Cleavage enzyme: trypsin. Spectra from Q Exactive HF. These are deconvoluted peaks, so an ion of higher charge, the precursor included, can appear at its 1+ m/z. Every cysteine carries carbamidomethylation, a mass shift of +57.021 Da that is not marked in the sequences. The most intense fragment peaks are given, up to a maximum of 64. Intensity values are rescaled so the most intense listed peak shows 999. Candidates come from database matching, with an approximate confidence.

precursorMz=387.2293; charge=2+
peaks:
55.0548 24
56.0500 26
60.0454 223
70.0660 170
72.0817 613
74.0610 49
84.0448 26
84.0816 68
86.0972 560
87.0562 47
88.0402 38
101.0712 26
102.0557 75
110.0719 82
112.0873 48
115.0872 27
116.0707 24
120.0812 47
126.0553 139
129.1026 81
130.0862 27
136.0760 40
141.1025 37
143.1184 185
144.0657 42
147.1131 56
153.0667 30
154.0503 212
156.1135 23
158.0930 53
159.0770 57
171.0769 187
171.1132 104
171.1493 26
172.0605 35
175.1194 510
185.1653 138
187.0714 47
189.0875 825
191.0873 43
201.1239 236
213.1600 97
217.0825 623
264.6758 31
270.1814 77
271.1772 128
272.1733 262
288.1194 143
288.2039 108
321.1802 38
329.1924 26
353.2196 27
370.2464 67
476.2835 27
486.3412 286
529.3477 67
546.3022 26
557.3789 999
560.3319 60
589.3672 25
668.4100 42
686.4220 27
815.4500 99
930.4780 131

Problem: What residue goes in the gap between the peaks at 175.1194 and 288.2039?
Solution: The spacing of 113.0845 matches leucine or isoleucine (L/I), whose residue mass is 113.0841.

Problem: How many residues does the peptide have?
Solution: Residues: 7.

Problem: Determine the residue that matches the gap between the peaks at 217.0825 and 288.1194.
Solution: Taking the difference yields 71.0369, in agreement with alanine (A), residue mass 71.0371.

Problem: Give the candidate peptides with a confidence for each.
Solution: SEAVVIR
Confidence: 0.95
Other contenders: none in contention

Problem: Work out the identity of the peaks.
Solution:
60.05  a1
72.08  Imm-V
84.04  Imm-E-H2O
86.10  Imm-L/I
102.06  Imm-E
112.09  Imm-R-NH3
143.12  AV-CO internal
158.09  y1-NH3
171.11  AV internal
175.12  y1
185.17  VI-CO internal
189.09  a2
213.16  VI internal
217.08  b2
270.18  AVV internal
271.18  y2-NH3
288.12  b3
288.20  y2
370.25  y3-NH3
486.34  y4
557.38  y5
668.41  y6-H2O
686.42  y6

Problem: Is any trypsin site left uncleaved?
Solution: Missed sites: 0.

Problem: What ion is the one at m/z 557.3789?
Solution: m/z 557.3789 is y5: the last 5 residues (AVVIR), charge 1+.

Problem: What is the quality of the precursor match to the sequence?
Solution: The theoretical m/z is 387.2294, which gives an error of -0.3 ppm.

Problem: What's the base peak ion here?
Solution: At m/z 557.3789 the ion is y5, which denotes the last 5 residues (AVVIR), charge 1+.